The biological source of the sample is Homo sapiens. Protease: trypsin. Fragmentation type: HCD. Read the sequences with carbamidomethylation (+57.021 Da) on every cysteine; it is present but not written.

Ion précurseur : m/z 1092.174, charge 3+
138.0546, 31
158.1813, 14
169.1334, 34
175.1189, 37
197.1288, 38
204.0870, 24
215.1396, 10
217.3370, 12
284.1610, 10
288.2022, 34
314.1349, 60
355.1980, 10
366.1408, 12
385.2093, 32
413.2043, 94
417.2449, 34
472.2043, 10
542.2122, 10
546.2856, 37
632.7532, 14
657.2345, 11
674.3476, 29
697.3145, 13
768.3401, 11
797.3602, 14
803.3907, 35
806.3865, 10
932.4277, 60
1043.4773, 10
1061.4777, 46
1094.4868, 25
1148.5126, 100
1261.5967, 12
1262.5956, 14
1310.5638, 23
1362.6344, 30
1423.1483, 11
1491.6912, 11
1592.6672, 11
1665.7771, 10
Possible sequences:
#1 TDPVPEEGEDVAATISATETLSEEEQEELR [99%]
Molecular formula: C135H216N34O60; Theoretical neutral mass: 3273.4896 Da; Bonds covered: 16 of 29; Protein match: Tumor protein D52 (TPD52, P55327); Location: 51-80; Measured neutral mass: 3273.500 Da
Ions assigned:
169.1334,int PV-CO
175.1189,y1
197.1288,int PV
215.1396,int TI
288.2022,y2
314.1349,b3
385.2093,a4
413.2043,b4
417.2449,y3
542.2122,int PEEGE
546.2856,y4
657.2345,int PEEGED
674.3476,y5
768.3401,b7
803.3907,y6
932.4277,y7
1043.4773,y8-H2O
1061.4777,y8
1148.5126,y9
1261.5967,y10
1262.5956,y10 isotope
1310.5638,b13
1362.6344,y11
1423.1483,y26-NH3++
1491.6912,y12